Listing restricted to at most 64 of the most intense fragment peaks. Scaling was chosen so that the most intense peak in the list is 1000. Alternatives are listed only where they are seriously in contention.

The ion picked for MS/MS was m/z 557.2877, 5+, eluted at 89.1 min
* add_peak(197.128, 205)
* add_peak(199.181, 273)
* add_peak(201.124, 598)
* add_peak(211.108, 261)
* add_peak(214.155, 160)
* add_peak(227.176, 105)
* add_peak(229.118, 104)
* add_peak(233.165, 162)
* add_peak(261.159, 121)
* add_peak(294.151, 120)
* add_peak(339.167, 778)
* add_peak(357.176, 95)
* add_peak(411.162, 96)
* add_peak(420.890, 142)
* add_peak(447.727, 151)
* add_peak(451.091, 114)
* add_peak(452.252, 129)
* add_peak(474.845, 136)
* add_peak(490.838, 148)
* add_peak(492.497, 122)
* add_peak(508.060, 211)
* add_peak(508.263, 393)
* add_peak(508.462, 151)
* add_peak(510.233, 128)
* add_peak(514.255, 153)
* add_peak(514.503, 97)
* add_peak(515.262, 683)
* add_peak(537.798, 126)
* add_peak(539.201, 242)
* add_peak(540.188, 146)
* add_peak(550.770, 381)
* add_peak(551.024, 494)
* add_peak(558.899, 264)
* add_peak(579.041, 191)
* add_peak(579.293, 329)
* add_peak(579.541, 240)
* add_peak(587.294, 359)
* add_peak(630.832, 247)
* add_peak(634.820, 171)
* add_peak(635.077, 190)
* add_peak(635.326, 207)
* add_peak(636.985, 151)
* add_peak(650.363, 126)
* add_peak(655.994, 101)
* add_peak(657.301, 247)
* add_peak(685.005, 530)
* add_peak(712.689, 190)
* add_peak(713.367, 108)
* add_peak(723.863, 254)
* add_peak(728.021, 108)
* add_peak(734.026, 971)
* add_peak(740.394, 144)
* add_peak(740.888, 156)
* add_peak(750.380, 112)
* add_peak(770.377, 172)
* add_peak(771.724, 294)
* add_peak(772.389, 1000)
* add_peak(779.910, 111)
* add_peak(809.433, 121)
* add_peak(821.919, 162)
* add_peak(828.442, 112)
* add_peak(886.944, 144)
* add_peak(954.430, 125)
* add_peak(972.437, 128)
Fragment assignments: 809.433 = y(6), 537.798 = y(8)(2+), 630.832 = y(10)(2+), 420.890 = y(10)(3+), 723.863 = y(12)(2+), 772.389 = y(13)(2+), 515.262 = y(13)(3+), 821.919 = y(14)(2+), 636.985 = y(16)(3+), 655.994 = y(17)(3+), 685.005 = y(18)(3+), 734.026 = y(19)(3+), 771.724 = y(20)(3+), 229.118 = b(2), 357.176 = b(3), 740.394 = y(13)-CH4SO(2+), 211.108 = b(2)-H2O, 339.167 = b(3)-H2O, 452.252 = b(4)-H2O, 201.124 = a(2), 197.128 = internal VP, 199.181 = internal II-CO, 227.176 = internal II, 233.165 = internal IF-CO, 261.159 = internal IF, 411.162 = internal SGHE
Suggested sequence: EVQIIFSGHEVPGEGEHKIM[Oxidation]NFIR
Probability: 0.99
Also possible: none in contention
Modified residues: oxidation on M20
Precursor mass error: +4.0 ppm
Intensity explained: 52%
Protein match: 5'-3' exoribonuclease 1 (XRN1, P22147)
Location: 163-186
Precursor neutral mass: 2781.402 Da
Order not shown by the fragments: E1-V2, H9-E10, G13-E14, G15-E16, H17-K18, I19-R24

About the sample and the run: Source species: Saccharomyces cerevisiae. Sample conditions: treatment: anti-FLAG pull-down (bait Xrn1-FLAG); extract: SDS-PAGE in-gel tryptic digest. The protease used was trypsin. Precursors were fragmented using HCD; instrument: Q Exactive.